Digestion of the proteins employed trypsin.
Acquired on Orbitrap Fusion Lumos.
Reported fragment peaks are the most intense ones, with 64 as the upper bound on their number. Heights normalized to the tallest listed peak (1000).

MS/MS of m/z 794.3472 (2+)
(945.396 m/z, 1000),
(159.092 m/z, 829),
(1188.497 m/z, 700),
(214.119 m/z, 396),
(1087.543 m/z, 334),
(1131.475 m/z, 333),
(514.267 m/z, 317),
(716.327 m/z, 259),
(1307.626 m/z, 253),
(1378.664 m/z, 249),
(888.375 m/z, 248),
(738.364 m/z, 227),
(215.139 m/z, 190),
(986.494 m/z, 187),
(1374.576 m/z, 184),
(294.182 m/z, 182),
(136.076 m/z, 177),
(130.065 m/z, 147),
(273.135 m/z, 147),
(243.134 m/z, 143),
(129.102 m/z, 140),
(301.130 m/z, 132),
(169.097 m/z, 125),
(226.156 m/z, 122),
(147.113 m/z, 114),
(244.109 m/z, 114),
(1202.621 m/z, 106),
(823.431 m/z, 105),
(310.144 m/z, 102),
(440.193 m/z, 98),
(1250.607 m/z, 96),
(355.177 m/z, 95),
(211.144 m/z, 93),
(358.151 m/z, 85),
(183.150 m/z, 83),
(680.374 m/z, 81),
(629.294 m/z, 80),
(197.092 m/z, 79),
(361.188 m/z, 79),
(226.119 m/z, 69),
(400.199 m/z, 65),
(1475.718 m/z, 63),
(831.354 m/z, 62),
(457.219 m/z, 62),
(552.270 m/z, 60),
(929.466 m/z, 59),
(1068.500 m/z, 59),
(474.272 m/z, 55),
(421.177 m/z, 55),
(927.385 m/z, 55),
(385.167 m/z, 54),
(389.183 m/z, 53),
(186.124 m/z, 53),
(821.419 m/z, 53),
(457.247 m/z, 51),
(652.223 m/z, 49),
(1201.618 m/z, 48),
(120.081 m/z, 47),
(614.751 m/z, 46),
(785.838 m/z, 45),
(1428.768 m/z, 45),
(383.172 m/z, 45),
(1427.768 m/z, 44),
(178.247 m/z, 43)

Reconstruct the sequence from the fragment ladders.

Precursor neutral mass is 1586.680 Da (m/z 794.3472, charge state 2+).

y series | from C-terminus | start H2O + H+ (19.018):
y1 147.113: +128.095 = K
y2 294.182: +147.069 = F
y3 457.247: +163.065 = Y
y4 514.267: +57.020 = G
y5 629.294: +115.027 = D
y6 716.327: +87.033 = S
y7 831.354: +115.027 = D
y8 888.375: +57.021 = G
y9 945.396: +57.021 = G
y10 1131.475: +186.079 = W
y11 1188.497: +57.022 = G
y12 1374.576: +186.079 = W
Remaining mass between the last y ion and MH+: 213.11 = a gap that fits G + R, or N + V (order open)

b series read N-terminus first; origin at a proton (1.007):
b2 214.119: +213.112 = a gap that fits G + R, or N + V (order open)
b3 400.199: +186.080 = W
b4 457.219: +57.020 = G

What the steps support is [gap 213.112]WGWGGDSDGYFK; they leave the rest open.

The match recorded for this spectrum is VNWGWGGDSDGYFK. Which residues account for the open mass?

213.112 Da is VN, whose residues add up to 213.111.
The peptide's calculated mass is 1586.679 Da.

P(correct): 0.99
Assigned peaks: 120.081 = imm F; 129.102 = y1-H2O; 136.076 = imm Y; 147.113 = y1; 159.092 = imm W; 186.124 = a2; 197.092 = b2-NH3; 214.119 = b2; 244.109 = int. WG; 273.135 = int. NW-CO; 294.182 = y2; 301.130 = int. NW; 358.151 = int. NWG; 383.172 = b3-NH3; 400.199 = b3; 440.193 = b4-NH3; 457.219 = b4; 457.247 = y3; 514.267 = y4; 629.294 = y5; 716.327 = y6; 785.838 = prec-NH3++; 831.354 = y7; 888.375 = y8; 927.385 = y9-H2O; 945.396 = y9; 1131.475 = y10; 1188.497 = y11; 1374.576 = y12